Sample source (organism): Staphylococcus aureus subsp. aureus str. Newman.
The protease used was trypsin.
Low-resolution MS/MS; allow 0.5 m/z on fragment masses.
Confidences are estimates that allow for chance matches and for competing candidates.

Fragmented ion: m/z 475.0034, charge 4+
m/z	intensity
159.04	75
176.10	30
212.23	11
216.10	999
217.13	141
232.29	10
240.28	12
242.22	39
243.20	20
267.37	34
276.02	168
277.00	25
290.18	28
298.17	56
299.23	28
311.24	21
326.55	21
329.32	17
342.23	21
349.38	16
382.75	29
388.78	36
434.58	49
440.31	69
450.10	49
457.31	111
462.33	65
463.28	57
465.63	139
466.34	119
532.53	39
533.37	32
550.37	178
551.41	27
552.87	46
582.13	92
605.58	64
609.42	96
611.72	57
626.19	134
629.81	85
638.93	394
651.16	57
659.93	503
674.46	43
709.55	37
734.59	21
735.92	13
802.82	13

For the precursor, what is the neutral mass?
The m/z less the proton mass (1.00728), all multiplied by 4, is 1895.984 Da.

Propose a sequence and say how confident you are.
GAHTIVTDRPDLAQQFK
Reliability: high

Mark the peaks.
y_4(2+) or y_2-H2O (276.02) | b_6(2+) (290.18) | b_5-H2O (462.33) | y_4 (550.37) | y_4 iso1 (551.41) | b_11(2+) (582.13) | y_10(2+) (609.42) | b_12-H2O(2+) (629.81) | b_12(2+) (638.93) | y_11(2+) (659.93) | b_13(2+) (674.46) | y_12(2+) (709.55) | y_6 (734.59)

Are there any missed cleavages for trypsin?
The peptide contains none.